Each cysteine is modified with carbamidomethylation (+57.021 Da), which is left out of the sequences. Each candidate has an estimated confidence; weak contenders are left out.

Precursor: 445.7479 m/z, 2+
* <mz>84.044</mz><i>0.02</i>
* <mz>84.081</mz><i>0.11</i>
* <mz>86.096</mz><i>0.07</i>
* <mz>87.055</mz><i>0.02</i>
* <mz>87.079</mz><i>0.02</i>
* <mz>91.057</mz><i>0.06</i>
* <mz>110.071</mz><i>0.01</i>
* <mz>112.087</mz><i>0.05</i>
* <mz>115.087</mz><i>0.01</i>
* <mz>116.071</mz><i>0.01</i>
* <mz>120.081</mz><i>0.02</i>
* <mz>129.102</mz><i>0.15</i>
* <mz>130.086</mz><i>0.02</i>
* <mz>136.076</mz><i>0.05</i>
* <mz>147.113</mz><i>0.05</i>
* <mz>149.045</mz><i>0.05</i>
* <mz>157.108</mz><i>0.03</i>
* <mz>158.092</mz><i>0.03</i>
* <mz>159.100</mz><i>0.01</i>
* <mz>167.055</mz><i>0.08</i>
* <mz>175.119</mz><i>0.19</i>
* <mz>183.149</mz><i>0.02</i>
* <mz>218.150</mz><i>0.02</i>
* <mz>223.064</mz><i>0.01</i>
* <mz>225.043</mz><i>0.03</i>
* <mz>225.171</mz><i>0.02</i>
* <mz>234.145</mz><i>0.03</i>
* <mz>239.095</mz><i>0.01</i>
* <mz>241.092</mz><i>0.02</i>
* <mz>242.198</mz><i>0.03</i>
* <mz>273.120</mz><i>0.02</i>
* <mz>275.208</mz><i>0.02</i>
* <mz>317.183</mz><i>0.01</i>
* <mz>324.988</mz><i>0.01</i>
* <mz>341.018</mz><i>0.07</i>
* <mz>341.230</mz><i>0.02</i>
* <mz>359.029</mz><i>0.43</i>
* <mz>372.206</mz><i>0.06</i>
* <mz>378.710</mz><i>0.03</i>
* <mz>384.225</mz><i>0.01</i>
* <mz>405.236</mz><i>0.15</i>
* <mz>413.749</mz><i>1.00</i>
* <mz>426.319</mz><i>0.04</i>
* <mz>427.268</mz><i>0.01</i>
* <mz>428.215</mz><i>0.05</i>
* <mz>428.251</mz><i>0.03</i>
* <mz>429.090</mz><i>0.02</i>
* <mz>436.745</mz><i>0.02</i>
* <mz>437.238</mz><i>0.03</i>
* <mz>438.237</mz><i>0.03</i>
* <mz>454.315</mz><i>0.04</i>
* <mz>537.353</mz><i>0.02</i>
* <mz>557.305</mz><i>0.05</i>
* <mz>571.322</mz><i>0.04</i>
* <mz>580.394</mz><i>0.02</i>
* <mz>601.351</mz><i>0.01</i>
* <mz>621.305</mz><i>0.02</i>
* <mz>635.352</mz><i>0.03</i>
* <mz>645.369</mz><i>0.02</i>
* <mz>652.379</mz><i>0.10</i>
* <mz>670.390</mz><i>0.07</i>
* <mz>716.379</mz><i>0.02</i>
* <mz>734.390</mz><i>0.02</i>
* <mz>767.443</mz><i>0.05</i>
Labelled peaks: no ion series assigned
Sequence: unidentified
Neutral mass: 889.481 Da

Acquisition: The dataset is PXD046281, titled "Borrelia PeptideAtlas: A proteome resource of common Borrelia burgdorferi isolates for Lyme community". The analysed material came from Borreliella burgdorferi. Sample details: run type: fraction series; strain: B31-5A4; extract: total proteome, high pH reversed-phase fractionation; fraction: fraction 1.